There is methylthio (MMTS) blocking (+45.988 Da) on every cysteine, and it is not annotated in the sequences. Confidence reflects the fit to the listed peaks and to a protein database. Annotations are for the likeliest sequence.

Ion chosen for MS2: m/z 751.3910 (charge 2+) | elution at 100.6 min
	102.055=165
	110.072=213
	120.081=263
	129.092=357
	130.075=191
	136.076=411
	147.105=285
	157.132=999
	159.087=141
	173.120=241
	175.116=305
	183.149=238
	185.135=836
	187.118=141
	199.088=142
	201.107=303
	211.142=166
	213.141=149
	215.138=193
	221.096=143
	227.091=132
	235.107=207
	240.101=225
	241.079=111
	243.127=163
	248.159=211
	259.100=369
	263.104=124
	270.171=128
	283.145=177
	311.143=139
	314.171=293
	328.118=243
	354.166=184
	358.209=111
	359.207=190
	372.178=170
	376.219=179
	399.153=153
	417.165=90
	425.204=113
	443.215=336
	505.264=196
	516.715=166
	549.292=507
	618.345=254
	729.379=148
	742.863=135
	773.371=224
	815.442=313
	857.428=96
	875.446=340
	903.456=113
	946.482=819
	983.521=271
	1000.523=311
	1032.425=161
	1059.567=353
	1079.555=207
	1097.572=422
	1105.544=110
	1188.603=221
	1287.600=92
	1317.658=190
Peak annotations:
  248.159 y2 +TK
  376.219 y3 +Q
  505.264 y4 +E
  618.345 y5 +L
  875.446 y7 +EQ
  946.482 y8 +A
  1059.567 y9 +L
  1188.603 y10 +E
  1317.658 y11 +E
  314.171 b3 +AIE
  443.215 b4 +E
  358.209 y3-H2O
  729.379 y6-NH3
  857.428 y7-H2O
  425.204 b4-H2O
  157.132 a2
  354.166 int(IEE-H2O)
  372.178 int(IEE)
  102.055 immonium E
Top candidate: AIEELAEQLEQTK
Match probability: 99%
Modifications: none
Elemental formula: C64H108N16O25
Calculated monoisotopic mass: 1500.7672 Da
Precursor mass error: +0.2 ppm
Explained intensity: 35%
Backbone bonds with an ion: 9 of 12
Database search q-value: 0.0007
Protein: Myosin-9 (MYH9, P14105)
Measured neutral mass: 1500.767 Da

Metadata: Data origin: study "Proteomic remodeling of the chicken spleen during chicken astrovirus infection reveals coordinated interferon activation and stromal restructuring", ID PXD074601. The sample was taken from Gallus gallus. The sample: strain: specific-pathogen-free White Leghorn; material: spleen; time: 4 days post-infection. Enzymatic digestion was performed using trypsin. The spectra were recorded on Q Exactive.